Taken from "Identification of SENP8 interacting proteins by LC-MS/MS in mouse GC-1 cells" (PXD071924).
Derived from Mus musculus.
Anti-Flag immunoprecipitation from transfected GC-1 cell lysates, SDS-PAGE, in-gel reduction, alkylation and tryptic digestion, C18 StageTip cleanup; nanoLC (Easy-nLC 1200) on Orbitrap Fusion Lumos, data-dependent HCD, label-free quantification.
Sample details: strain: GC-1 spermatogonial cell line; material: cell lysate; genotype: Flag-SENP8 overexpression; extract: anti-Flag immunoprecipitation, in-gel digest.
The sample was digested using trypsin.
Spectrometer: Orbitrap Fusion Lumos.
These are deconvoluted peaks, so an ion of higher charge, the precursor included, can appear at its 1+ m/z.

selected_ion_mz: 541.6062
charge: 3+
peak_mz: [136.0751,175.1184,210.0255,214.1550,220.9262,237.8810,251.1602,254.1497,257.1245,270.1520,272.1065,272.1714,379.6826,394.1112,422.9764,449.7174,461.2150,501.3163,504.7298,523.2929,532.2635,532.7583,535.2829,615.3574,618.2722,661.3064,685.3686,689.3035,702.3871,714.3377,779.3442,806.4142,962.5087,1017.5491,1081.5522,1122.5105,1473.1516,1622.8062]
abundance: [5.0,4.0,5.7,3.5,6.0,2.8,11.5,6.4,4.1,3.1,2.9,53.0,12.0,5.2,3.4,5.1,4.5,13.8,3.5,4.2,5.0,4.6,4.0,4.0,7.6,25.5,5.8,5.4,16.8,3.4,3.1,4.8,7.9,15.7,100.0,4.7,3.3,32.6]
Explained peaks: 175.12 y1+ +R; 501.32 y4+ +PTK; 251.16 y4++; 615.36 y5+ +N; 702.39 y6+ +S; 962.51 y8+ +PY; 532.26 b5+; 661.31 b6+ +E; 379.68 b7++ +P; 461.22 b8++ +Y; 504.73 b9++ +S; 1122.51 b10+ +N; 685.37 y6-NH3+; 1622.81 parent+; 136.08 Y immonium
Ranking:
  GGNRFEPYSNPTKR (high)
Intensity explained: 38%
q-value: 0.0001
Taxon: Mus musculus
Measured neutral mass: 1621.797 Da
Residues whose order the peaks leave open: G1-F5, P11-K13